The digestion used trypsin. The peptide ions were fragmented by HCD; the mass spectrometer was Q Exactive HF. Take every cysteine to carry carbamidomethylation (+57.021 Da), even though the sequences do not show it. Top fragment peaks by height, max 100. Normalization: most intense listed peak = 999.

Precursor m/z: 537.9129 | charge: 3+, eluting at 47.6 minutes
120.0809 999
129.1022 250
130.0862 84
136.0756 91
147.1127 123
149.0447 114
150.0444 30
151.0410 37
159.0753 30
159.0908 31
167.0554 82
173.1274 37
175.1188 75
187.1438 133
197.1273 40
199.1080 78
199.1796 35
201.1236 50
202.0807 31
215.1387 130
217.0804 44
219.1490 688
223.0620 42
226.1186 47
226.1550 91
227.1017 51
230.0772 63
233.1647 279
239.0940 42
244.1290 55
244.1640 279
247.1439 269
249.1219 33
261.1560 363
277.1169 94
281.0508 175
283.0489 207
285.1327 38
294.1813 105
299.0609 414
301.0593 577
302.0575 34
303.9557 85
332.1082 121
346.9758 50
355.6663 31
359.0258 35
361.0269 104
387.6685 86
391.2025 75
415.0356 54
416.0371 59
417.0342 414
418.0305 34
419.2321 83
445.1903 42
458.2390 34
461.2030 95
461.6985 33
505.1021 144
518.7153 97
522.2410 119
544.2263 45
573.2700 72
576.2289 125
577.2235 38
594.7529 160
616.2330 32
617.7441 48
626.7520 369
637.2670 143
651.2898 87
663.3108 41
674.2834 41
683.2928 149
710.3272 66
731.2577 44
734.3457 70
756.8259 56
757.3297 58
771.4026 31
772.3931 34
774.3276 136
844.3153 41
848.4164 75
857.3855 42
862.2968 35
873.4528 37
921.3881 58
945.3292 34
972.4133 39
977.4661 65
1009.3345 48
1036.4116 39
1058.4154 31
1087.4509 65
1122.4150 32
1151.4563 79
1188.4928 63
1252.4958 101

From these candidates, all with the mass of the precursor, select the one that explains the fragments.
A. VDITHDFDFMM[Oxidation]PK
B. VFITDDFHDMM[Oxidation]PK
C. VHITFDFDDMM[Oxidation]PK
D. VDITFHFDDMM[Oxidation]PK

B

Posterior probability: 95%
Next best: VFITDDFHDM[Oxidation]MPK (prob. 5%)
Ions assigned (best match): 147.1127 [y1], 244.1640 [y2], 391.2025 [y3], 522.2410 [y4], 637.2670 [y5], 774.3276 [y6], 387.6685 [y6²⁺], 921.3881 [y7], 461.2030 [y7²⁺], 1036.4116 [y8], 518.7153 [y8²⁺], 1151.4563 [y9], 576.2289 [y9²⁺], 1252.4958 [y10], 626.7520 [y10²⁺], 683.2928 [y11²⁺], 756.8259 [y12²⁺], 247.1439 [b2], 129.1022 [y1-H2O], 130.0862 [y1-NH3], 226.1550 [y2-H2O], 573.2700 [y5-CH4SO], 710.3272 [y6-CH4SO], 355.6663 [y6-CH4SO²⁺], 1087.4509 [y9-CH4SO], 544.2263 [y9-CH4SO²⁺], 1188.4928 [y10-CH4SO], 594.7529 [y10-CH4SO²⁺], 617.7441 [y10-H2O²⁺], 651.2898 [y11-CH4SO²⁺], 674.2834 [y11-H2O²⁺], 219.1490 [a2], 332.1082 [internal TDD], 445.1903 [internal ITDD], 120.0809 [imm(F)], 757.3297 [y12²⁺ iso1]